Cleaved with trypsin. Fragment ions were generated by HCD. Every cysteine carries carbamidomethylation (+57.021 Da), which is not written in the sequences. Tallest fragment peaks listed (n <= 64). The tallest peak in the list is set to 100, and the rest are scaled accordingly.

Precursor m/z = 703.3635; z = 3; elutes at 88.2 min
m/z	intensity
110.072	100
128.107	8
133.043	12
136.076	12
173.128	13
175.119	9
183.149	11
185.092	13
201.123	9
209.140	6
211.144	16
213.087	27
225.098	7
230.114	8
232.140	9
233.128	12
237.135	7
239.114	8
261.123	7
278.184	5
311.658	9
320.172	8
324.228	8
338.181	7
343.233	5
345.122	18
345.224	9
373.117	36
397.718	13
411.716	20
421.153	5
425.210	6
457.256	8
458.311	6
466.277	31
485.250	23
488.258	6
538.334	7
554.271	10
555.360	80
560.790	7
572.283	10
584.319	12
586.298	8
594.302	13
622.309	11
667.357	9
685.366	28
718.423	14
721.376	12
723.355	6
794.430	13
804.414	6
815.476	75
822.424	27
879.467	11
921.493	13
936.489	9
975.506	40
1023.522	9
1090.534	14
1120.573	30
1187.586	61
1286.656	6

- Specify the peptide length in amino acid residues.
  It contains 18 residues.

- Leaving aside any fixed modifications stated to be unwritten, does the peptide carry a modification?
  No, none to report.

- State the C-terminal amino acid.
  Arginine (R)

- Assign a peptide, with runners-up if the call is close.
  VTHSFLHVPDCPYPLLGR
Probability correct: 99%
Other candidates: nothing close

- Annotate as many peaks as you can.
  175.119 y1 | 232.140 y2 | 345.224 y3 | 458.311 y4 | 555.360 y5 | 278.184 y5++ | 718.423 y6 | 815.476 y7 | 975.506 y8 | 488.258 y8++ | 1090.534 y9 | 1187.586 y10 | 594.302 y10++ | 1286.656 y11 | 201.123 b2 | 338.181 b3 | 425.210 b4 | 572.283 b5 | 685.366 b6 | 822.424 b7 | 411.716 b7++ | 921.493 b8 | 538.334 y5-NH3 | 320.172 b3-H2O | 554.271 b5-H2O | 667.357 b6-H2O | 804.414 b7-H2O | 173.128 a2 | 794.430 a7 | 183.149 int(PL-CO) | 185.092 int(PD-CO) | 209.140 int(HV-CO) | 211.144 int(PL) | 213.087 int(PD) | 225.098 int(HS) | 233.128 int(PY-CO) | 237.135 int(HV) | 239.114 int(TH) | 261.123 int(PY) | 324.228 int(PLL) | 373.117 int(PDC) | 421.153 int(CPY) | 485.250 int(HSFL) | 110.072 immonium H | 133.043 immonium C(cam) | 136.076 immonium Y

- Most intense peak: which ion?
  At m/z 110.072 the ion is immonium H, which denotes the immonium ion of histidine.